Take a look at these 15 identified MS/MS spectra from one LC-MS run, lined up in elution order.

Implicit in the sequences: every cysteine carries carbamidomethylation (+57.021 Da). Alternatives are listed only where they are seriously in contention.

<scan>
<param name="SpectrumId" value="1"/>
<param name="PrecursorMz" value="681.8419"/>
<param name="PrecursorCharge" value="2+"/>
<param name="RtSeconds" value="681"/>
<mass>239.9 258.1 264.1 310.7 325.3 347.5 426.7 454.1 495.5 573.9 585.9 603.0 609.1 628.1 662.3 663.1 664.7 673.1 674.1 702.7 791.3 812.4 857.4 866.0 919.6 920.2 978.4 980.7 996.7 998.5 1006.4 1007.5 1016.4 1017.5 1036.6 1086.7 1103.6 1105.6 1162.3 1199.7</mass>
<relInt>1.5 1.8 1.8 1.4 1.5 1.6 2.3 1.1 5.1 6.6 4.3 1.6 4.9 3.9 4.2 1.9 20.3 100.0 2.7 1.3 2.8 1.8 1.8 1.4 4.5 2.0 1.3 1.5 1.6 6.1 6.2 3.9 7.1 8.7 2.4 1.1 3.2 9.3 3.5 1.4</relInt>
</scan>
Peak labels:
662.3  y_6
791.3  y_7
919.6  y_8
1006.4  y_9
1105.6  y_10
1016.4  b_9
1103.6  b_10
812.4  b_7-H2O
998.5  b_9-H2O
673.1  precursor-H2O 2+
663.1  y_6 13C
1007.5  y_9 13C
Plausible peptides:
1) EQVSKEEADSIK (almost certain, 99%)
PTMs: none
Monoisotopic mass: 1361.6674 Da
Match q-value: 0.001
Species: Anaerotignum neopropionicum

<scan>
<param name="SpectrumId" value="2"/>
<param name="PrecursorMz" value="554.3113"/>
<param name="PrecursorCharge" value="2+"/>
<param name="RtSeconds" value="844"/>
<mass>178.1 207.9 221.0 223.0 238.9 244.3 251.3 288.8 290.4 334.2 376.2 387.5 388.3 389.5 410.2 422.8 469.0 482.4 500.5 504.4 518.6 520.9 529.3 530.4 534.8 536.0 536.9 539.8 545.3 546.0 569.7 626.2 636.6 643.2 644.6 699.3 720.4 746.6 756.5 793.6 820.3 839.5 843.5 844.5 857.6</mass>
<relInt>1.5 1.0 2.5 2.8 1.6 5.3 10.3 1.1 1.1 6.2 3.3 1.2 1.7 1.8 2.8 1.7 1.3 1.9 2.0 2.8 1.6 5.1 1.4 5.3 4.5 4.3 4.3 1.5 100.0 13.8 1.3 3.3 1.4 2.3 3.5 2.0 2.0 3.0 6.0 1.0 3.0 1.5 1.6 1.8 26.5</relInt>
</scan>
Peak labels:
756.5  y_8
857.6  y_9
251.3  b_2
334.2  b_3-H2O
545.3  precursor-H2O 2+
Plausible peptides:
1) LHTLSPAPGSK (highly likely, 90%)
PTMs: none
Monoisotopic mass: 1106.6084 Da
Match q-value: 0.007
Species: Acetobacterium wieringae

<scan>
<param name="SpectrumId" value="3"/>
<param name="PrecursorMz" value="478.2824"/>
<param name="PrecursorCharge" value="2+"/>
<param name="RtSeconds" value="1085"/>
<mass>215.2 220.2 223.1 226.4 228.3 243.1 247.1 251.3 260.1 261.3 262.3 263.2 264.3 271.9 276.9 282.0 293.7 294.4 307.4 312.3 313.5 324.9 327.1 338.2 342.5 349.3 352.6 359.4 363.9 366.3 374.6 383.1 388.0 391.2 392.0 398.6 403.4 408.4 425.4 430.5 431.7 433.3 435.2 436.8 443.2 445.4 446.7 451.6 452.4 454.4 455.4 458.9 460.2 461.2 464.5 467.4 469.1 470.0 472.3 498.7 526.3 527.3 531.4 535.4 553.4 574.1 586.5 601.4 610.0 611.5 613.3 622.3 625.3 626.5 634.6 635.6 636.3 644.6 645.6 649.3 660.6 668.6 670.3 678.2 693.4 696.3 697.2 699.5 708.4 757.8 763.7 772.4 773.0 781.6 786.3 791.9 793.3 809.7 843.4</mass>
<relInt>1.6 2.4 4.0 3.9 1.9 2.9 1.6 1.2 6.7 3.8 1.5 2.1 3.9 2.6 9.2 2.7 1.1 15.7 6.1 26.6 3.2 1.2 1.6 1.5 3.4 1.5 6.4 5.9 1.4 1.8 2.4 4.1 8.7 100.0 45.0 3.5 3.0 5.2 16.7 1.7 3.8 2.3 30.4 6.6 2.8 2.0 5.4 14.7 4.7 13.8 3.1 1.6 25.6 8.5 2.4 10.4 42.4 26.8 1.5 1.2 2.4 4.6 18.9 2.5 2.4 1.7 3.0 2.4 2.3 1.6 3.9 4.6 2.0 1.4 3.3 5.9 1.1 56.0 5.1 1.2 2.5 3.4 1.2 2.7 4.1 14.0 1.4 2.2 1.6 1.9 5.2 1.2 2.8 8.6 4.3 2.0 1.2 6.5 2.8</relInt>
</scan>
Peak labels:
359.4  y_3
531.4  y_5
644.6  y_6
781.6  y_7
391.2  y_7 2+
435.2  y_8 2+
312.3  b_3
425.4  b_4
526.3  b_5
696.3  b_7
809.7  b_8
763.7  y_7-H2O
294.4  b_3-H2O
469.1  precursor-H2O 2+
645.6  y_6 13C
697.2  b_7 13C
Plausible peptides:
1) SSHITAVLK (almost certain, 99%)
PTMs: none
Monoisotopic mass: 954.5498 Da
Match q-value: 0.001
Species: Acetobacterium wieringae

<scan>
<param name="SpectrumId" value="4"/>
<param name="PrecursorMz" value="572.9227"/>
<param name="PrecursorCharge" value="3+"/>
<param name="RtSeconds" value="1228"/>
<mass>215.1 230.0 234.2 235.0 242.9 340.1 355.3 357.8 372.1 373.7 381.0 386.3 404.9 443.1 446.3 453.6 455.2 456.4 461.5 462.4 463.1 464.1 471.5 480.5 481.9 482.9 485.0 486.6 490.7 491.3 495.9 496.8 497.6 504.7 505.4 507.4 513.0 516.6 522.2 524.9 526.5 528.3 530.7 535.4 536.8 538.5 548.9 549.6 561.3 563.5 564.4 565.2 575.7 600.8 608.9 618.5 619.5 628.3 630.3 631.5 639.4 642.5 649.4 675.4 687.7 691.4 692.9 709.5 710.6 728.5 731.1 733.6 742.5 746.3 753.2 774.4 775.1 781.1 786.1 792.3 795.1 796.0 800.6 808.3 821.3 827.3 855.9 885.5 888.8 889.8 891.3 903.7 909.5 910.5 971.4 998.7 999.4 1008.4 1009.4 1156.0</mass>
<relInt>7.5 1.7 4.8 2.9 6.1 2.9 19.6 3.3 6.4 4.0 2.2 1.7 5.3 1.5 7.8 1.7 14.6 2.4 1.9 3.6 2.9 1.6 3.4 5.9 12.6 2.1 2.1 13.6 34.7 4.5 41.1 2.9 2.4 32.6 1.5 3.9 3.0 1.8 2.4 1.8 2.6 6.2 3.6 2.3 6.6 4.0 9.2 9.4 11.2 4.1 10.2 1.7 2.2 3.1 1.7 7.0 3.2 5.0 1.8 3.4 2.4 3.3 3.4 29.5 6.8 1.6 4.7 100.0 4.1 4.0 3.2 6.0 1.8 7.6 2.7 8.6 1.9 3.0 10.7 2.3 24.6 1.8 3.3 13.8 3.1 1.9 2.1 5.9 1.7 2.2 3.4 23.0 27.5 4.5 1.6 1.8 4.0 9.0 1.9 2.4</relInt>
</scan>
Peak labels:
234.2  y_2
462.4  y_4
549.6  y_5
709.5  y_6
355.3  y_6 2+
808.3  y_7
971.4  y_8
486.6  y_8 2+
795.1  y_13 2+
746.3  b_7
373.7  b_7 2+
909.5  b_8
455.2  b_8 2+
1008.4  b_9
504.7  b_9 2+
628.3  b_11 2+
692.9  b_12 2+
490.7  y_12-H2O 3+
495.9  b_9-H2O 2+
786.1  b_14 2+ or y_13-H2O 2+
710.6  y_6 13C
910.5  b_8 13C
1009.4  b_9 13C
Plausible peptides:
1) GATTHYDYVCSEVSK (almost certain, 99%)
PTMs: only the fixed ones
Monoisotopic mass: 1715.7461 Da
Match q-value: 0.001
Species: Anaerotignum neopropionicum

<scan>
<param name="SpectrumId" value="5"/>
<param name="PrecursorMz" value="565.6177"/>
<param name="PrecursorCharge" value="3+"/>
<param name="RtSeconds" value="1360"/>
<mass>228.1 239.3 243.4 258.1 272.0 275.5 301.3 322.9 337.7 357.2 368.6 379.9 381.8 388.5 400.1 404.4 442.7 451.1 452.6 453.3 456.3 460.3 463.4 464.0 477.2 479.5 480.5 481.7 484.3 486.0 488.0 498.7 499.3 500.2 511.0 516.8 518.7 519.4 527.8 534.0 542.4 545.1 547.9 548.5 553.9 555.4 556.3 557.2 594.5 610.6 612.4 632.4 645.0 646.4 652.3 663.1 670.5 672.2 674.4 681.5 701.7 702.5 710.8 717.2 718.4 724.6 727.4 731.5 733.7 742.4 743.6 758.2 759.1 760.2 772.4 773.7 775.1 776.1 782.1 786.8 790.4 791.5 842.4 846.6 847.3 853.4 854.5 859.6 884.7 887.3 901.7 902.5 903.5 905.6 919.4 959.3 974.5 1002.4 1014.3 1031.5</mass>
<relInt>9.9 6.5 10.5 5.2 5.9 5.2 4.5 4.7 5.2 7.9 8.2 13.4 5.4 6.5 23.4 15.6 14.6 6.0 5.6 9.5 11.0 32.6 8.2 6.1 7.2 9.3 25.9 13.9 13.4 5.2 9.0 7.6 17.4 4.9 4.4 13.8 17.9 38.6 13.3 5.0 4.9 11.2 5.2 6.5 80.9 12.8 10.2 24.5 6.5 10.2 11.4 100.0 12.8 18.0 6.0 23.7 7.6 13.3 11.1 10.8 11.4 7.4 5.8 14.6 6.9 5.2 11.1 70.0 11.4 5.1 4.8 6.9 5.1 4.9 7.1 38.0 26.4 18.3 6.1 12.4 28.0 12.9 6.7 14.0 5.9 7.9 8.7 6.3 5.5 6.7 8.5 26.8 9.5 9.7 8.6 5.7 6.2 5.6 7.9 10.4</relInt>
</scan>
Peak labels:
919.4  y_9
460.3  y_9 2+
516.8  y_10 2+
663.1  b_6
453.3  b_8 2+
610.6  b_12 2+
775.1  b_15 2+
545.1  y_5-NH3 or b_5-NH3
Plausible peptides:
1) NGYQVTIEGGNSTVQK (highly likely, 90%)
PTMs: none
Monoisotopic mass: 1693.8271 Da
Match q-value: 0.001
Species: Acetobacterium wieringae

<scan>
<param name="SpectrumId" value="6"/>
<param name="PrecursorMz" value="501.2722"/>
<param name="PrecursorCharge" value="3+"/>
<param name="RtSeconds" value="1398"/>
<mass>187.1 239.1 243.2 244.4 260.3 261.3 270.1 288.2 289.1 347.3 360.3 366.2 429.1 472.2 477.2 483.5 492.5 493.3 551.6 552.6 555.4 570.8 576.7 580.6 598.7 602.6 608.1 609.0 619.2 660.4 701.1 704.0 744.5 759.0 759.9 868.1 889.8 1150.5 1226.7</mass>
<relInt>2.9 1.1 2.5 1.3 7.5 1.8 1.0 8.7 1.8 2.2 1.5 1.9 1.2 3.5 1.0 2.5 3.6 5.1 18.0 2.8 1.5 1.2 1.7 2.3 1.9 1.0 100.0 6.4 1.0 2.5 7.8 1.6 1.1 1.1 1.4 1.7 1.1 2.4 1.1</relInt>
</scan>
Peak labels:
347.3  y_3
660.4  y_6
551.6  y_11 2+
608.1  y_12 2+
701.1  y_13 2+
288.2  b_2
472.2  b_4
260.3  a_2
Plausible peptides:
1) TWLANGAKPTDTVK (highly likely, 90%)
PTMs: none
Monoisotopic mass: 1500.7936 Da
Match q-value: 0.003
Species: Acetobacterium wieringae

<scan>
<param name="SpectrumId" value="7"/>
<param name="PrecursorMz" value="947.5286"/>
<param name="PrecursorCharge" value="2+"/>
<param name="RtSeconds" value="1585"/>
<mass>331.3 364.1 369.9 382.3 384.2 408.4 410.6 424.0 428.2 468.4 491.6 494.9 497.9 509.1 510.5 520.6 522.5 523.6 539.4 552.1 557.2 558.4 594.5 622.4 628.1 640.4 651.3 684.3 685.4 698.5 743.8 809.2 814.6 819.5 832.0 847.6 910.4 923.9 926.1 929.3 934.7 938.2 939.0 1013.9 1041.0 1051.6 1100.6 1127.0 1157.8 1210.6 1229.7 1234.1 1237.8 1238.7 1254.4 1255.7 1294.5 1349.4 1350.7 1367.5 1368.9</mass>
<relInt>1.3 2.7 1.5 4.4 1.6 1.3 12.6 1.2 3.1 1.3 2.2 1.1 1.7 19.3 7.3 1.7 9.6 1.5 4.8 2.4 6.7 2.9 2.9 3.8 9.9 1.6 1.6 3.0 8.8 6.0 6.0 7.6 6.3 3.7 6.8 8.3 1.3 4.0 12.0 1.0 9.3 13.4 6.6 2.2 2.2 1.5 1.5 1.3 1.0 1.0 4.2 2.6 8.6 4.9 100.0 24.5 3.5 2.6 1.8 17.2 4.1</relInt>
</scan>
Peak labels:
557.2  y_5
685.4  y_6
1254.4  y_12
628.1  y_12 2+
1367.5  y_13
684.3  y_13 2+
847.6  y_17 2+
428.2  b_5
509.1  b_6-H2O
622.4  b_7-H2O
934.7  b_11-H2O
938.2  precursor-H2O 2+
Plausible peptides:
1) TVGGIVLPGSAQEKPQQGK (almost certain, 99%)
PTMs: none
Monoisotopic mass: 1893.0320 Da
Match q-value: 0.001
Species: Acetobacterium wieringae

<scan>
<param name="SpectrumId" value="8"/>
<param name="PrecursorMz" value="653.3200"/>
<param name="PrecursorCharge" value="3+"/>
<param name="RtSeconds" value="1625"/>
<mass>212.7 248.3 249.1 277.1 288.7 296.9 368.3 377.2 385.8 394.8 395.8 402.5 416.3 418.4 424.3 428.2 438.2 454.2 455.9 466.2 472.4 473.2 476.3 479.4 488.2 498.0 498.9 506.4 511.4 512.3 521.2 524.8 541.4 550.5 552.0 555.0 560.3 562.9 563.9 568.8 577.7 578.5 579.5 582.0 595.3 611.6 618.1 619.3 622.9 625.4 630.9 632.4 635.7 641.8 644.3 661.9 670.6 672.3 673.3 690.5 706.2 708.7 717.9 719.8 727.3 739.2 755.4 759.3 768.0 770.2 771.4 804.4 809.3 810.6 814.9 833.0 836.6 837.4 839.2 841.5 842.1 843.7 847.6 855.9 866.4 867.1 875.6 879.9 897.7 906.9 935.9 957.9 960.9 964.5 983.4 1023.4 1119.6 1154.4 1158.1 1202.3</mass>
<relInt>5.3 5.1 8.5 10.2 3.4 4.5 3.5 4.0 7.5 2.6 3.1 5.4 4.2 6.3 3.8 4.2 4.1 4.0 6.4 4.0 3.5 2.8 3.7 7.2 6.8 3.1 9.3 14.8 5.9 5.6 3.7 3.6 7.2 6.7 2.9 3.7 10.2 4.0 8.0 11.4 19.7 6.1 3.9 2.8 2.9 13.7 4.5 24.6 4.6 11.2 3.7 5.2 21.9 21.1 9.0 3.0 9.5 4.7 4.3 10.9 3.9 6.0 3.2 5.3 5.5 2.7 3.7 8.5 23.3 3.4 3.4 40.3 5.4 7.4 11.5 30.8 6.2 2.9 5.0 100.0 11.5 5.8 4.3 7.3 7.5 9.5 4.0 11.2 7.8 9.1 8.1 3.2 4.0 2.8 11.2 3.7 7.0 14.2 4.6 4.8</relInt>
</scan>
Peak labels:
248.3  y_2
377.2  y_3
619.3  y_5
690.5  y_6
804.4  y_7
1119.6  y_10
560.3  y_10 2+
768.0  y_14 2+
841.5  y_15 2+
277.1  b_2
424.3  b_3
1154.4  b_10
577.7  b_10 2+
670.6  b_12 2+
906.9  b_16 2+
488.2  y_4-H2O
568.8  b_10-H2O 2+
249.1  a_2
506.4  y_4 or y_14-H2O 3+
Plausible peptides:
1) YIM(ox)TADKDSLNALEETK (almost certain, 99%)
PTMs: oxidation on M3
Monoisotopic mass: 1956.9350 Da
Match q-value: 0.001

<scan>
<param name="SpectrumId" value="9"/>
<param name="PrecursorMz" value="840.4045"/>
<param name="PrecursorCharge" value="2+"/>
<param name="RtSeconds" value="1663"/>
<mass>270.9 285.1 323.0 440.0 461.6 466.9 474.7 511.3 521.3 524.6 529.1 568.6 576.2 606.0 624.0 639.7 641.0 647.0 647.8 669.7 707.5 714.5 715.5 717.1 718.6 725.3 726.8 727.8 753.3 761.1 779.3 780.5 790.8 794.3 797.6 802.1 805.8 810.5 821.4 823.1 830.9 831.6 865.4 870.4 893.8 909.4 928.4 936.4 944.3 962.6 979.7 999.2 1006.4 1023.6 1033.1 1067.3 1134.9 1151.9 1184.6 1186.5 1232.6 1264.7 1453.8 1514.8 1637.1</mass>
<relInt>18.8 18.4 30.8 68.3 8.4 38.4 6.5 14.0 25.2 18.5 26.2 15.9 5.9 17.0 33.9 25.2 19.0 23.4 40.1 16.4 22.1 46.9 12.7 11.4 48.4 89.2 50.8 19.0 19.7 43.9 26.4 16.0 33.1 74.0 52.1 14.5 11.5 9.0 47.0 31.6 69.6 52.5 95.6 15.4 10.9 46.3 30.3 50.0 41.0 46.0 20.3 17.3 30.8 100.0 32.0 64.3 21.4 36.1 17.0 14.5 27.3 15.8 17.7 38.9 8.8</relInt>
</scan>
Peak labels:
461.6  y_4
718.6  y_7
865.4  y_8
936.4  y_9
1023.6  y_10
1151.9  y_11
576.2  y_11 2+
1264.7  y_12
962.6  b_9
511.3  b_5-H2O
797.6  b_8-H2O
831.6  precursor-H2O 2+
Plausible peptides:
1) TEANLQSAFAGESQAR (almost certain, 99%)
PTMs: none
Monoisotopic mass: 1678.7911 Da
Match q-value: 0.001
Species: Anaerotignum neopropionicum

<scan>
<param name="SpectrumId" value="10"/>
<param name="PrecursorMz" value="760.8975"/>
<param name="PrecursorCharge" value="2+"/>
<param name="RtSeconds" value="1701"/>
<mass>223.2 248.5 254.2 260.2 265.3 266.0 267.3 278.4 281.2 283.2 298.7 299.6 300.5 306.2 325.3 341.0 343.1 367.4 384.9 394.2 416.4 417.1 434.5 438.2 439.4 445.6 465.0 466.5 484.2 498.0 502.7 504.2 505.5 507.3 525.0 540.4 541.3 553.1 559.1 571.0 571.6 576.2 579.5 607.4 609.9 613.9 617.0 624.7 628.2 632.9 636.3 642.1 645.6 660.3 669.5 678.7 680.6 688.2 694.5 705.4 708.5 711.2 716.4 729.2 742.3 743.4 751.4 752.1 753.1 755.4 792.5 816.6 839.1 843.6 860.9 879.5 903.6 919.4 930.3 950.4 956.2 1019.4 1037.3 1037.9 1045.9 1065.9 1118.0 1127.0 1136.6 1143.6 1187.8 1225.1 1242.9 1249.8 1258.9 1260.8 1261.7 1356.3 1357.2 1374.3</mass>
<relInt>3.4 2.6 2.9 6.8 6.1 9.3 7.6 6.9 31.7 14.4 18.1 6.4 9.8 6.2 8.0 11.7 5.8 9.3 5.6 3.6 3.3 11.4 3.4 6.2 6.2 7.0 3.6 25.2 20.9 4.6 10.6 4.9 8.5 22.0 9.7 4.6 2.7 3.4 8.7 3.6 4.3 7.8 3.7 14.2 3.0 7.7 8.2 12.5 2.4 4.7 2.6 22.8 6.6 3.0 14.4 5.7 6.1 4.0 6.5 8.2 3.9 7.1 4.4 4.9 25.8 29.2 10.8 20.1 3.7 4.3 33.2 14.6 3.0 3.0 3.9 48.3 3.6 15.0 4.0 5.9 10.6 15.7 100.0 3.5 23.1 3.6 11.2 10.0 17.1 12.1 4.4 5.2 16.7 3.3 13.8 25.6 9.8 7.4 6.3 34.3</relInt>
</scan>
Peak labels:
260.2  y_2
705.4  y_6
792.5  y_7
879.5  y_8
950.4  y_9
1037.3  y_10
1136.6  y_11
1249.8  y_12
484.2  b_5
816.6  b_9
254.2  b_3-H2O
367.4  b_4-H2O
466.5  b_5-H2O
752.1  precursor-H2O 2+
Plausible peptides:
1) GITLVSASSNDSELK (almost certain, 99%)
PTMs: none
Monoisotopic mass: 1519.7730 Da
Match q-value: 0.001
Species: Acetobacterium wieringae

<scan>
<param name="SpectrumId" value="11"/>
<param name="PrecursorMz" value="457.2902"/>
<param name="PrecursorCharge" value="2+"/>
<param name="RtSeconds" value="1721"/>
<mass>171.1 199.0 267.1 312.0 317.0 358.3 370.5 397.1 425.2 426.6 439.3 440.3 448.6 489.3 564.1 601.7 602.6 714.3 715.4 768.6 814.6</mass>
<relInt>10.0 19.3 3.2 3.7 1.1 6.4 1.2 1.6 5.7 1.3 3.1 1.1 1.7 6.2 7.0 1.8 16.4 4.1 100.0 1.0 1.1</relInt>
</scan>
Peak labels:
489.3  y_4
602.6  y_5
715.4  y_6
358.3  y_6 2+
199.0  b_2
312.0  b_3
425.2  b_4
171.1  a_2
Plausible peptides:
1) VVLLENVK (almost certain, 99%)
PTMs: none
Monoisotopic mass: 912.5644 Da
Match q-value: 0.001
Species: Acetobacterium wieringae

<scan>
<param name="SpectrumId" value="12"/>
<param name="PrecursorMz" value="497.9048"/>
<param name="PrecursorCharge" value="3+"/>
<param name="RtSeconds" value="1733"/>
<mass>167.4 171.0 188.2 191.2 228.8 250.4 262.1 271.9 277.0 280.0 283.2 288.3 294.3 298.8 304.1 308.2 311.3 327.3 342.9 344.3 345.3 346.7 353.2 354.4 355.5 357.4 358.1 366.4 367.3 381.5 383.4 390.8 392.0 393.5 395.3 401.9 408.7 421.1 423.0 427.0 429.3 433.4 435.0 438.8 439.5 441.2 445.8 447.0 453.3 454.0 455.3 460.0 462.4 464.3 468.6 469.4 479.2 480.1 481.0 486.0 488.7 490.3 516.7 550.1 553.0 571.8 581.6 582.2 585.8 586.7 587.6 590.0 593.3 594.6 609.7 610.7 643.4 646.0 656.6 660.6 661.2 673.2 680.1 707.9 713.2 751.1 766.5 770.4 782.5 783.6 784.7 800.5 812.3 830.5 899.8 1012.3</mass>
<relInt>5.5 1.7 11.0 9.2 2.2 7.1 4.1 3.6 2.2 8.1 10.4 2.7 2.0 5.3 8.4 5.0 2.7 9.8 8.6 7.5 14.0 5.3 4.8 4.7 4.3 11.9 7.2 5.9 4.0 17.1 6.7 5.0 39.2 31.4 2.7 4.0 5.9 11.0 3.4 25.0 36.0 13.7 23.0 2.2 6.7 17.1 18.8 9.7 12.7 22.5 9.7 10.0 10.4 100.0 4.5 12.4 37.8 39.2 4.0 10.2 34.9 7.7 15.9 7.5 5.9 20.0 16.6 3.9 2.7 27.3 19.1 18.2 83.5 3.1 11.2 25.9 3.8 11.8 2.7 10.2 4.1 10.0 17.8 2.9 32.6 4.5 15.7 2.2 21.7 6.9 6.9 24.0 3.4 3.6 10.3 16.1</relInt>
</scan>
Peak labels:
393.5  y_3
464.3  y_4
593.3  y_5
344.3  b_3
713.2  b_7
357.4  b_7 2+
800.5  b_8
392.0  b_8-H2O 2+
429.3  a_4
Plausible peptides:
1) MPDLNAASVEAAM(ox)R (highly likely, 95%)
PTMs: oxidation on M13
Monoisotopic mass: 1490.6857 Da
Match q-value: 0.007
Species: Acetobacterium wieringae

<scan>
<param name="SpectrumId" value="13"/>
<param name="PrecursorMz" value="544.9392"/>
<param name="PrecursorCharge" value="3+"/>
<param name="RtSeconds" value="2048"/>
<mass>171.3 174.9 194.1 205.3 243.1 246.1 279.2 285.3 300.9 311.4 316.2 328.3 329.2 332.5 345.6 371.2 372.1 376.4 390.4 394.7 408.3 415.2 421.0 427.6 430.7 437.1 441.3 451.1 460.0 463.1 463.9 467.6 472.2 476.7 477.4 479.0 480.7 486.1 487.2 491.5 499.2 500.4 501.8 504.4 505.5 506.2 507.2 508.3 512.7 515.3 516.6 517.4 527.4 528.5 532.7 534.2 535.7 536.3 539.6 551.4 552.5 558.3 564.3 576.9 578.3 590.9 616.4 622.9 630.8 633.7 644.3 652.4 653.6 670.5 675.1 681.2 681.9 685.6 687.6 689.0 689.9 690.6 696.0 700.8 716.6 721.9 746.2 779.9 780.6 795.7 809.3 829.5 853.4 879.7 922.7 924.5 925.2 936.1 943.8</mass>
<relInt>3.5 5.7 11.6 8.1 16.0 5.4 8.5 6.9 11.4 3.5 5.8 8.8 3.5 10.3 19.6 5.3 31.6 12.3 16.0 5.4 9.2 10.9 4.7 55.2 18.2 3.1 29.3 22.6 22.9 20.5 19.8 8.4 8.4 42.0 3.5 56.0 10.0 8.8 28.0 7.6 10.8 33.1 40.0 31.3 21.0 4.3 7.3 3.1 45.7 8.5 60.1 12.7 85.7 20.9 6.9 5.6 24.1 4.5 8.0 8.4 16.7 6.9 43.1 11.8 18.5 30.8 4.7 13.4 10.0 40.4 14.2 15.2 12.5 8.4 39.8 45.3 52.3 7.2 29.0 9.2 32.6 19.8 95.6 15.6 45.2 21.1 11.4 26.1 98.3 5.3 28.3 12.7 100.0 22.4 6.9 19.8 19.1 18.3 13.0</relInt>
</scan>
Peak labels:
390.4  y_3
504.4  y_4
853.4  y_7
427.6  y_7 2+
476.7  y_8 2+
590.9  y_10 2+
696.0  y_12 2+
243.1  b_2
552.5  b_5
681.2  b_6
780.6  b_7
558.3  y_5-NH3
Plausible peptides:
1) LEPIVEVYDANNEK (highly likely, 90%)
PTMs: none
Monoisotopic mass: 1631.8043 Da
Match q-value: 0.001
Species: Acetobacterium wieringae

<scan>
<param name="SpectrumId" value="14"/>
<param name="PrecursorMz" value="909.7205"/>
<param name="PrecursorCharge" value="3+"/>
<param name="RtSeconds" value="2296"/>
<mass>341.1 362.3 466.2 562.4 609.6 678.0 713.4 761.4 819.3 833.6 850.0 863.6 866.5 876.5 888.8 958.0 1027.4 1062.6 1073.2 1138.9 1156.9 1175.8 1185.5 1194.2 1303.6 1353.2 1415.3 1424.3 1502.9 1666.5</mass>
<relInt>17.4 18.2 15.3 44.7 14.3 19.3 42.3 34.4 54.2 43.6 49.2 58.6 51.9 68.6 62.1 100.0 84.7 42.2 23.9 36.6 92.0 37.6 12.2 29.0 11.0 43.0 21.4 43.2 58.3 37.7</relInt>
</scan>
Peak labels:
761.4  y_6
876.5  y_7
1062.6  y_8
1175.8  y_9
1303.6  y_10
819.3  y_13 2+
958.0  y_15 2+
1156.9  y_19 2+
833.6  b_15 2+
Plausible peptides:
1) ADLDPTAEDYDM(ox)AQLWDDNEDIR (highly likely, 90%)
PTMs: oxidation on M12
Monoisotopic mass: 2726.1290 Da
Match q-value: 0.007

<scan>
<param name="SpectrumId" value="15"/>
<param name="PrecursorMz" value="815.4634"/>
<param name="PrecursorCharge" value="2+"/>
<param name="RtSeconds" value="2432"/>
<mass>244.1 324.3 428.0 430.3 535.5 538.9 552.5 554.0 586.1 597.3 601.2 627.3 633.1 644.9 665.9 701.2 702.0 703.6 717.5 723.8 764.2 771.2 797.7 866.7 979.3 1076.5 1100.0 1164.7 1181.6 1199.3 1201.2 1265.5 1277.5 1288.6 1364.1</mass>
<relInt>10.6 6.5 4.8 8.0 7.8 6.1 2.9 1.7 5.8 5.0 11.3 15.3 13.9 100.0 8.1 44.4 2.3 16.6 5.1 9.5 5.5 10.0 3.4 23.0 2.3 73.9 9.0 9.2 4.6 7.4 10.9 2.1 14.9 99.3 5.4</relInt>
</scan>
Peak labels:
703.6  y_7
866.7  y_8
979.3  y_9
1076.5  y_10
538.9  y_10 2+
1288.6  y_12
644.9  y_12 2+
701.2  y_13 2+
554.0  b_5
764.2  b_7
428.0  y_4-H2O
324.3  b_3-H2O
633.1  b_6-H2O
1265.5  b_12-H2O
Plausible peptides:
1) EVLPDPIYGSIVVTK (highly likely, 90%)
PTMs: none
Monoisotopic mass: 1628.9025 Da
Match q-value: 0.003
Species: Acetobacterium wieringae

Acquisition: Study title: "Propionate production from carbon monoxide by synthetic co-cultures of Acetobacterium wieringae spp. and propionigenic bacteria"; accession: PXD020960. Species in the dataset: Acetobacterium wieringae and Anaerotignum neopropionicum DSM 3847. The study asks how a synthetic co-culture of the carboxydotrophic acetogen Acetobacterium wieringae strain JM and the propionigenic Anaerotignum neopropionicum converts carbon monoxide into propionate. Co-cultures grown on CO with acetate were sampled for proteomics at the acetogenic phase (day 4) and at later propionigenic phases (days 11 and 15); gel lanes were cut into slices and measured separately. Sample details: strain: Acetobacterium wieringae strain JM + Anaerotignum neopropionicum DSM 3847; material: cell pellet; treatment: carbon monoxide with 20 mM acetate; medium: basal medium with 1 mM formate, 0.1 g/L yeast extract, 20 mM acetate, CO/N2/CO2 (50:30:20) headspace; time: day 15; extract: SDS lysate, in-gel trypsin digest; fraction: gel slice 4. Proteolytic enzyme: trypsin. Mass spectrometer: LTQ Orbitrap. Fragmentation method: CID. Fragments were measured at unit resolution, so match them within 0.5 m/z.